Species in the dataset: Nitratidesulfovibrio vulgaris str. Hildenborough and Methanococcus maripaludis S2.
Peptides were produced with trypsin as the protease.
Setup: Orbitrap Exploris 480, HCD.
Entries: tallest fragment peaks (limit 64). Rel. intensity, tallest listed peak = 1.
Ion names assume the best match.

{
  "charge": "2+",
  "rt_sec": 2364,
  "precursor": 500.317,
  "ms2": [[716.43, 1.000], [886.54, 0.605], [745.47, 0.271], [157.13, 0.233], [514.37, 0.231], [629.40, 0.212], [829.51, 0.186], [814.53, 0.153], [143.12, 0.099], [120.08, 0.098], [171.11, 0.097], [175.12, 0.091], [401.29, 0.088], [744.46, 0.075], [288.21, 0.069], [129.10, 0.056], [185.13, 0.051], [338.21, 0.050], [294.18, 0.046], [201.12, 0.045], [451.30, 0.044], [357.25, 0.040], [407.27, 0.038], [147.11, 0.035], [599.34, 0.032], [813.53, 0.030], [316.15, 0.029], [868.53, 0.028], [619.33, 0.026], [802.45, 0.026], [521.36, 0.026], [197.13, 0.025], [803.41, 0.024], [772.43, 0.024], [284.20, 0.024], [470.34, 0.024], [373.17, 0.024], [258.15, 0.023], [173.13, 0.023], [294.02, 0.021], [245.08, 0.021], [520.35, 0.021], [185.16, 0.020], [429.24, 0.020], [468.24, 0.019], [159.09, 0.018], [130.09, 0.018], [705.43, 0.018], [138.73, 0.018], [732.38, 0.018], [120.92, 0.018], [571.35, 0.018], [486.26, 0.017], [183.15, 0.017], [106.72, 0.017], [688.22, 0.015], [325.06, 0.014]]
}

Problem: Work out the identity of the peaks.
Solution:
a2	143.12
b2	171.11
int. IS-CO	173.13
y1	175.12
int. IS	201.12
int. GIS	258.15
b3	284.20
y2	288.21
int. ISD	316.15
int. GISD	373.17
y3	401.29
int. ISDL	429.24
b5-H2O	468.24
b5	486.26
y4	514.37
a6	571.35
b6	599.34
y5	629.40
y6	716.43
y7	829.51
y8-H2O	868.53
y8	886.54

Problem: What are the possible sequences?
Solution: LGISDLLLR (secure, 99%)

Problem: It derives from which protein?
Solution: Single-stranded-DNA-specific exonuclease RecJ (recJ, Q72DM5, Nitratidesulfovibrio vulgaris), residues 24 to 32.

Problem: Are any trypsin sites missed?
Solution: It has none.

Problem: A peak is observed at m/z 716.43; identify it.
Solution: m/z 716.43 represents y6, namely the last 6 residues (SDLLLR), charge 1+.